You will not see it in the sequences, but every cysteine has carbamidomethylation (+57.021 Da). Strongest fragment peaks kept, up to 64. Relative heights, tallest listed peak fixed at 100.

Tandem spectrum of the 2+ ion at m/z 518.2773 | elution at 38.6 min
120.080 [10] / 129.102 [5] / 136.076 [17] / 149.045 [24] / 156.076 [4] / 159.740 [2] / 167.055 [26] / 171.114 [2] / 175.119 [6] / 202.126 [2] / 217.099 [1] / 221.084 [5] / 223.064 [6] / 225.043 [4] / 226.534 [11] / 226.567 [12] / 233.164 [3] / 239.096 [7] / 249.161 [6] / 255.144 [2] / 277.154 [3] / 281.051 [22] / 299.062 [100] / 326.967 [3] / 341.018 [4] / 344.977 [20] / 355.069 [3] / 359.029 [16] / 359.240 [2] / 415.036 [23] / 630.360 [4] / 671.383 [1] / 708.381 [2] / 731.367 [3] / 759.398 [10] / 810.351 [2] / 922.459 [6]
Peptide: IYELVNER [90%]
PTMs: none
Monoisotopic mass: 1034.5397 Da
Mass error: +0.4 ppm
Bonds covered: 4 of 7
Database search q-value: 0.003
Precursor neutral mass: 1034.540 Da
Residues whose order the peaks leave open: L4-E7
Peaks accounted for:
ion	m/z
imm Y	136.08
y6	759.40
y1	175.12
a2	249.16
y7	922.46
y5	630.36
b2	277.15

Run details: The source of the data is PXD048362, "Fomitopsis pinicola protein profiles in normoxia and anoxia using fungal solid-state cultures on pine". Derived from Fomitopsis pinicola. Protein digestion was performed with trypsin. Data were collected on Orbitrap Exploris 480.